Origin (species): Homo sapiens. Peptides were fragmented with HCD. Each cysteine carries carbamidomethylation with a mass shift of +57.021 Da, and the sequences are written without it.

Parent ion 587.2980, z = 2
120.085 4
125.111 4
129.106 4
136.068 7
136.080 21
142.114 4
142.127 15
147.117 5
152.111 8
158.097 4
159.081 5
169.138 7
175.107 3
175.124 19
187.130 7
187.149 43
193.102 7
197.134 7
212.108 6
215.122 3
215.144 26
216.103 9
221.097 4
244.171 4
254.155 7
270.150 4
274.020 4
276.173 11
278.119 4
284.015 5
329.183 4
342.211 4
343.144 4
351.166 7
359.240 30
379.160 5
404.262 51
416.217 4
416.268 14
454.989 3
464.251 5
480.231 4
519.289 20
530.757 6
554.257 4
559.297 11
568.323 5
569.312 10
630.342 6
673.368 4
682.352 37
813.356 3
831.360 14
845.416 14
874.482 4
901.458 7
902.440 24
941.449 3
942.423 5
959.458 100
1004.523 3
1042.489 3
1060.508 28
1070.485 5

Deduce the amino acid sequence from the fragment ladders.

In neutral form, the 2+ precursor at m/z 587.2980 has a mass of 1172.581 Da.

The y series goes from the C-terminus, and its starting value is water plus a proton (19.018):
y ion 404.262: +385.244 = residues left unassigned
y ion 519.289: +115.027 = D
y ion 682.352: +163.063 = Y
y ion 845.416: +163.064 = Y
y ion 902.440: +57.024 = G
y ion 959.458: +57.018 = G
y ion 1060.508: +101.050 = T
The gap from the last y ion to the whole peptide (MH+) is 113.08, which corresponds to L/I

Result: LTGGYYD[385.244], incomplete where a mass is shown. L is written for L/I.

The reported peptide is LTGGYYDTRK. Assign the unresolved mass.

TRK weighs 385.244, for the gap of 385.244.
Total: 1172.583 Da calculated, 1172.581 Da from the precursor.

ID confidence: 99%
Fragment assignments: [(329.183, "b4"), (379.160, "TGGY internal"), (404.262, "y3"), (480.231, "y8^2"), (519.289, "y4"), (530.757, "y9^2"), (682.352, "y5"), (845.416, "y6"), (902.440, "y7"), (941.449, "y8-H2O"), (959.458, "y8"), (1042.489, "y9-H2O"), (1060.508, "y9")]